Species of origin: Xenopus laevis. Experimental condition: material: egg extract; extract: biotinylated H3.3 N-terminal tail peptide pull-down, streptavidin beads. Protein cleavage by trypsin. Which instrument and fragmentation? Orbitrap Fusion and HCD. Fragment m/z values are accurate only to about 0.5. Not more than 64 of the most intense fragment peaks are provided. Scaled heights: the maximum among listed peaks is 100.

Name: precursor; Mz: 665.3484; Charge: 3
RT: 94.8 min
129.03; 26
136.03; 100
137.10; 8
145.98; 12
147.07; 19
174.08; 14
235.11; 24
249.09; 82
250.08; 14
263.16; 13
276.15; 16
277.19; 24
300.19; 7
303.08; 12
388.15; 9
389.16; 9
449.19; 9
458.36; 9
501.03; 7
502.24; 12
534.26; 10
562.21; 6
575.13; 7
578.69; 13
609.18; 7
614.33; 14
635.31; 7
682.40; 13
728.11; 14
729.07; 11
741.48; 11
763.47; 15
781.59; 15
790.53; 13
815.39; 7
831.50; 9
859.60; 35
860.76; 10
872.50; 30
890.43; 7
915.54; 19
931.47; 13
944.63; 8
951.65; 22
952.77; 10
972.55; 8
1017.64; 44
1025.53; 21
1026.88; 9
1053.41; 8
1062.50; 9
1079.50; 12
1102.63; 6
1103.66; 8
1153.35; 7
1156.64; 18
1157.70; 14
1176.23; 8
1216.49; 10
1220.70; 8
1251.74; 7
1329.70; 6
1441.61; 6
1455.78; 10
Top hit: YIYVADIMGHTIDILEK - 50%; or YIYVADIMGHTIDLLEK - 50%
Explained peaks, taking the likeliest candidate: y1-H2O (129.03), immonium Y (136.03), y1 (147.07), a2 (249.09), y2 (276.15), b2 (277.19), y3 (389.16), y4 (502.24), y10^2 (578.69), y11^2 (635.31), y7 (831.50), y15^2 (859.60), b16-H2O^2 (915.54), y9 (1025.53), y10 (1156.64), y10 M+1 (1157.70), y11-H2O (1251.74), y13 (1455.78)